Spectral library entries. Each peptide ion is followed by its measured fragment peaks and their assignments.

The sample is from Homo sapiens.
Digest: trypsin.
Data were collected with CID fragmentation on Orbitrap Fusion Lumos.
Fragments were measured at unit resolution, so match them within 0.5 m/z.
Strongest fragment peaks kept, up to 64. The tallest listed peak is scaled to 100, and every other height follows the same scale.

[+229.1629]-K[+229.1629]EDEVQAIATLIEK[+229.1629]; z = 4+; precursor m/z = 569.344
227.2 (1)  309.8 (4)[y3++]  330.0 (2)  340.3 (2)  358.5 (1)  375.5 (1)  376.4 (19)[y1]  377.3 (2)[y1 isotope]  416.9 (3)  433.4 (4)
448.5 (1)  458.1 (3)  481.8 (5)  487.5 (2)[y2-H2O]  488.5 (2)  500.8 (1)  504.4 (4)  505.4 (40)[y2]  506.4 (5)[y2 isotope]  509.5 (21)
512.8 (8)  515.5 (11)  528.5 (1)  533.5 (1)  537.8 (4)  538.4 (2)  539.6 (2)  546.5 (2)  547.1 (100)  548.6 (2)
551.4 (1)  552.4 (2)  553.2 (20)  557.5 (1)  560.5 (9)  584.9 (5)  590.9 (52)  594.2 (1)  600.4 (2)  614.7 (7)
615.3 (2)  617.6 (2)  618.4 (31)[y3]  619.5 (5)[y3 isotope]  627.9 (2)  630.0 (4)[b7++]  633.8 (20)  686.6 (5)[b8++]  695.2 (1)  722.0 (7)[b9++]
731.6 (2)[y4]  732.5 (1)[y4 isotope]  750.6 (1)  751.9 (1)  763.6 (19)[b10-H2O++]  772.6 (15)[b10++]  780.4 (2)  798.6 (4)  808.8 (4)  820.2 (8)[b11-H2O++]
829.2 (23)[b11++]  885.6 (1)  1024.7 (2)
Conf.: 99%